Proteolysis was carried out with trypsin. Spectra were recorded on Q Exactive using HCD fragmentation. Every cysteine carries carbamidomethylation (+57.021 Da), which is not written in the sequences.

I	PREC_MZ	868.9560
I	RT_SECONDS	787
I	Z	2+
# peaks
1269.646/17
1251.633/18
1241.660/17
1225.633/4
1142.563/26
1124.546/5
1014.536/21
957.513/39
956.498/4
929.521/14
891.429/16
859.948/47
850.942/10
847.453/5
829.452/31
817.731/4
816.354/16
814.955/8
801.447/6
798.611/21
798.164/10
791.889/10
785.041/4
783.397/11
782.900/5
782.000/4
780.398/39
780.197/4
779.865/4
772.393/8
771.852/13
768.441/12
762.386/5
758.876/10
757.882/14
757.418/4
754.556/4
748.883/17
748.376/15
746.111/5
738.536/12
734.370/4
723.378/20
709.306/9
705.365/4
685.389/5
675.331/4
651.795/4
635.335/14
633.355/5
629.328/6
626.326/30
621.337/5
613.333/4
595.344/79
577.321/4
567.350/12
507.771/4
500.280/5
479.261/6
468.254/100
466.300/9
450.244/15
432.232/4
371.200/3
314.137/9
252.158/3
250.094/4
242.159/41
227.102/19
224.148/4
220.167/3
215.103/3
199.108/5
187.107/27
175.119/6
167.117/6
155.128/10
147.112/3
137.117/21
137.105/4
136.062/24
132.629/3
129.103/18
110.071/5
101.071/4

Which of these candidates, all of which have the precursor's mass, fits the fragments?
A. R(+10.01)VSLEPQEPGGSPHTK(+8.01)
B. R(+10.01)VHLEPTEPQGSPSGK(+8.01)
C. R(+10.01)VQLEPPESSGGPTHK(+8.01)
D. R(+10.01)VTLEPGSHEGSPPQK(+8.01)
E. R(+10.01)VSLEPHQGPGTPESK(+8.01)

R(+10.01)VSLEPHQGPGTPESK(+8.01), labeled E.

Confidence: 0.99
Fragment matches:
imm(Q): 101.071
imm(H): 110.071
y1-H2O: 137.117
y1: 155.128
internal VS: 187.107
internal TP: 199.108
y2-H2O: 224.148
internal EP: 227.102
y2: 242.159
internal PES: 314.137
y3: 371.200
y4-H2O: 450.244
b4: 466.300
y4: 468.254
b8 2+: 479.261
b9 2+: 507.771
a5: 567.350
b5: 595.344
y6: 626.326
b12 2+: 635.335
y7-H2O: 705.365
y7: 723.378
b14 2+: 748.376
b14 2+ isotope: 748.883
y8-H2O: 762.386
y8: 780.398
b15-H2O 2+: 782.900
b15-NH3 2+: 783.397
b15 2+: 791.889
b7: 829.452
parent-H2O 2+: 859.948
y9-NH3: 891.429
a8: 929.521
b8: 957.513
b9: 1014.536
y11-H2O: 1124.546
y11: 1142.563
a12: 1241.660
b12-H2O: 1251.633
b12: 1269.646